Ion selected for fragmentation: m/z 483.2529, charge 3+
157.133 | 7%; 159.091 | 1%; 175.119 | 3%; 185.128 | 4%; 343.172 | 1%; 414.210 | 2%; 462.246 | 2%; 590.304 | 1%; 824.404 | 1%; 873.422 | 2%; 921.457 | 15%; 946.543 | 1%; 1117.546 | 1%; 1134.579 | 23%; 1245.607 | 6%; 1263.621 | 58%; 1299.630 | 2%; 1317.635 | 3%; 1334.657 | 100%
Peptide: IAEGRPSFQWTR - 99%
Modifications: none | Chemical formula: C65H98N20O18 | Precursor error: +0.1 ppm | Matched intensity: 98% | Bond coverage: 8 of 11 | Order not shown by the fragments: G4-R5, S7-F8, W10-T11
Peak identities: 1334.66 y11 | 1263.62 y10 | 1134.58 y9 | 921.46 y7 | 157.13 a2 | 1245.61 y10-18 | 185.13 b2 | 1317.64 y11-17 | 175.12 y1 | 414.21 int. AEGR | 462.25 y3 | 824.40 y6 | 590.30 y4 | 343.17 int. EGR | 159.09 imm(W) | 1117.55 y9-17

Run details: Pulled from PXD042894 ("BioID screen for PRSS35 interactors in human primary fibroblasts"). The sample material stems from Homo sapiens. Sample conditions: strain: primary fibroblasts; material: cells; genotype: doxycycline-inducible PRSS35-BirA-HA; treatment: doxycycline + biotin; dose: 20 ng/ml doxycycline, 50 uM biotin; time: 16 h pre-treatment then 24 h with biotin; extract: streptavidin pull-down of biotinylated proteins. Digestion protease: trypsin. Instrument | Q Exactive HF.